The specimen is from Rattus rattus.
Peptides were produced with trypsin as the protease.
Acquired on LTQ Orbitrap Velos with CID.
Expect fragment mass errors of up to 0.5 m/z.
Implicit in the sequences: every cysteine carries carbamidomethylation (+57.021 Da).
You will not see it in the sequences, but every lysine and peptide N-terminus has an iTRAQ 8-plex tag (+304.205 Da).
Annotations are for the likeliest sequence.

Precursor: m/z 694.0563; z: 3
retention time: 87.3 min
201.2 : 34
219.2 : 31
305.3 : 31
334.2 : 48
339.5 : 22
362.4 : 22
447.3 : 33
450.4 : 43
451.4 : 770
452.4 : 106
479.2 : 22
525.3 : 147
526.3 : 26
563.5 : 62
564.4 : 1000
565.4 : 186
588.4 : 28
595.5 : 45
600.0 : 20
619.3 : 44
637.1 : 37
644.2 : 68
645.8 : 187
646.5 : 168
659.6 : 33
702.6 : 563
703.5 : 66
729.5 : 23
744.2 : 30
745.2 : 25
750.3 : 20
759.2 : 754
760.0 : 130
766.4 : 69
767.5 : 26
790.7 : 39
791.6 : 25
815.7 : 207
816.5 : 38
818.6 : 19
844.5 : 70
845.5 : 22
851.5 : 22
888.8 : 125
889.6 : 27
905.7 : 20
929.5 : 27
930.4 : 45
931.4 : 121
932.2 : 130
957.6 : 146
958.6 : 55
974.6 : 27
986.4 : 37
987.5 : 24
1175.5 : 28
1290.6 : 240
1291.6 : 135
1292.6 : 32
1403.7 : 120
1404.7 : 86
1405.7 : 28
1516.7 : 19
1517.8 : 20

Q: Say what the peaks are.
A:
451.4	y1 +K
564.4	y2 +L
790.7	y4 +II
905.7	y5 +D
362.4	b1 +G
525.3	b2 +Y
729.5	b4 +FG
844.5	b5 +D
957.6	b6 +I
479.2	b6 2+
1175.5	b7 +W[Dioxidation]
588.4	b7 2+
1290.6	b8 +D
645.8	b8 2+
1403.7	b9 +I
702.6	b9 2+
1516.7	b10 +I
759.2	b10 2+
815.7	b11 2+ +L
659.6	y3-H2O
334.2	a1
452.4	y1 iso1
526.3	b2 iso1
565.4	y2 iso1
791.6	y4 iso1
845.5	b5 iso1
958.6	b6 iso1
1291.6	b8 iso1
1404.7	b9 iso1
1517.8	b10 iso1

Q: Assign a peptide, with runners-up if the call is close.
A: GYFGDIW[Dioxidation]DIILK, 0.90

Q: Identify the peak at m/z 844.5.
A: The ion observed at m/z 844.5 is b5. It represents the first 5 residues (GYFGD), charge 1+.

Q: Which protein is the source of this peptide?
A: Fatty-acid amide hydrolase 1 (Faah, P97612, Rattus norvegicus), residues 525 to 536.

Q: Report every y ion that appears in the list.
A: y1, y2, y4 and y5.

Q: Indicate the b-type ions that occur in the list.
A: b1, b2, b4, b5, b6, b7, b8, b9, b10 and b11.